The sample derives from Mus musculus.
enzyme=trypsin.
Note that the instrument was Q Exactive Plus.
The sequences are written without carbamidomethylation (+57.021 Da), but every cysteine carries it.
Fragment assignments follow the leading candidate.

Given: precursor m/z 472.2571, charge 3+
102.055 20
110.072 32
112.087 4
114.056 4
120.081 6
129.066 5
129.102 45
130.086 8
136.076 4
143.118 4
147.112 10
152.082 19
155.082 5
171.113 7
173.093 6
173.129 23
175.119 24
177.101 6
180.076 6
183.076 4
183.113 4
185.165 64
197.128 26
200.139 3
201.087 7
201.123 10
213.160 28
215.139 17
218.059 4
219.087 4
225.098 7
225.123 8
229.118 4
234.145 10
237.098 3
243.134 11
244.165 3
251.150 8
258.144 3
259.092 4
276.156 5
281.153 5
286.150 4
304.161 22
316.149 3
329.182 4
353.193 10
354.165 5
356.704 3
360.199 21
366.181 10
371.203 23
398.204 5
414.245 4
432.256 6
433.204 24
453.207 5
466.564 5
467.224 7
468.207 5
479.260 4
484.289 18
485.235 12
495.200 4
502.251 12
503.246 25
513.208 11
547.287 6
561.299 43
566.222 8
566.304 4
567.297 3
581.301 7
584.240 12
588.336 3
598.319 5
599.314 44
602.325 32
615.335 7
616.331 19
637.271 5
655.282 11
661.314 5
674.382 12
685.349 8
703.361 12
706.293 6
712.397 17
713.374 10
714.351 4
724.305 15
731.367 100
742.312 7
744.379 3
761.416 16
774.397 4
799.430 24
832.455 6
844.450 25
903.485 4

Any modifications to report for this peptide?
No.

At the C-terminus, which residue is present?
K, lysine.

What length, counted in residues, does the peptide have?
Peptide length = 13 residues.

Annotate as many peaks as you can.
y1 +K at 147.112; y2 +S at 234.145; y3 +H at 371.203; y4 +I at 484.289; y5 +D at 599.314; y6 +L at 712.397; y6 2+ at 356.704; y7 +S at 799.430; b2 +KA at 200.139; b3 +E at 329.182; b5 +SS at 503.246; b6 +L at 616.331; b7 +S at 703.361; y1-H2O at 129.102; y1-NH3 at 130.086; y3-H2O at 353.193; y3-H2O 2+ at 177.101; y5-H2O at 581.301; b2-NH3 at 183.113; b4-H2O at 398.204; b5-H2O at 485.235; b6-H2O at 598.319; b7-H2O at 685.349; a6 at 588.336; internal-SLD at 316.149; internal-DIHS at 453.207; internal-LDIH at 479.260; imm E at 102.055; imm H at 110.072

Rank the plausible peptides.
KAESSLSLDIHSK
Certainty: 99%

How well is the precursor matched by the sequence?
The error is +2.2 ppm, given a calculated m/z of 472.2561.

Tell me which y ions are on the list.
y1, y2, y3, y4, y5, y6 and y7.